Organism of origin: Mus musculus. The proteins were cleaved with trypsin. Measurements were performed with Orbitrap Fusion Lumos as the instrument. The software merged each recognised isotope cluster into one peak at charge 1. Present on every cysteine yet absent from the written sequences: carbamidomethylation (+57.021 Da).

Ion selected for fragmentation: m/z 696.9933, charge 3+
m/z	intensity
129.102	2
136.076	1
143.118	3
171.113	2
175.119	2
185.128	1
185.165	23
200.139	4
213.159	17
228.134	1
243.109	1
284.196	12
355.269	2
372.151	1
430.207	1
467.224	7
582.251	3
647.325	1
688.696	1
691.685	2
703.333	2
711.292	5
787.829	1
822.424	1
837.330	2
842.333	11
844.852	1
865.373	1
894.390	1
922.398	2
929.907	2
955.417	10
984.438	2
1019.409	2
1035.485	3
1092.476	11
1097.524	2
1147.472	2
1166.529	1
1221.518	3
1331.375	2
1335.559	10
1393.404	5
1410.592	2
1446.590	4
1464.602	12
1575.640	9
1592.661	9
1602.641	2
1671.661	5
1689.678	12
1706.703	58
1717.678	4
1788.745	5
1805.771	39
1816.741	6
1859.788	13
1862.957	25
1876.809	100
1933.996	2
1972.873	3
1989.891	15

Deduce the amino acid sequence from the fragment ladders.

For the precursor at m/z 696.9933 in charge state 3+, the neutral mass is 2087.958 Da.

Reading the y ions from the C-terminus, with water plus a proton (19.018) as the start:
y1 175.119: +156.101 = R
y3 467.224: +292.105 = a gap that may be E + Y (this step gives no order)
y4 582.251: +115.027 = D
y5 711.292: +129.041 = E
y6 842.333: +131.041 = M
y7 955.417: +113.084 = L/I
y8 1092.476: +137.059 = H
y9 1221.518: +129.042 = E
y10 1335.559: +114.041 = N
y11 1464.602: +129.043 = E
y12 1592.661: +128.059 = Q
y13 1706.703: +114.042 = N
y14 1805.771: +99.068 = V
y15 1876.809: +71.038 = A
y16 1989.891: +113.082 = L/I
The whole peptide (MH+) lies 99.07 above the last y ion, matching V

b series read N-terminus first; origin at a proton (1.007):
b2 213.159: +212.152 = a gap that may be L/I + V (this step gives no order)
b3 284.196: +71.037 = A

That gives VLAVNQENEHLMED[292.105]R; these steps do not settle the rest. L is written for L/I.

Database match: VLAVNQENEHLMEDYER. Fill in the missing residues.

292.105 = YE (calculated 292.106)
Calculated mass 2087.958 Da; observed 2087.958 Da.

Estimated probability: 99%
Assigned peaks:
mz,ion
136.076,Imm-Y
143.118,internal AV-CO
171.113,internal AV
175.119,y1
185.128,internal LA
185.165,a2
213.159,b2
243.109,internal NQ
284.196,b3
372.151,internal NQE
467.224,y3
582.251,y4
711.292,y5
787.829,y12-H2O++
842.333,y6
844.852,y13-H2O++
894.390,y14-H2O++
929.907,y15-H2O++
955.417,y7
1092.476,y8
1221.518,y9
1335.559,y10
1446.590,y11-H2O
1464.602,y11
1575.640,y12-NH3
1592.661,y12
1689.678,y13-NH3
1706.703,y13
1788.745,y14-NH3
1805.771,y14
1859.788,y15-NH3
1876.809,y15
1972.873,y16-NH3
1989.891,y16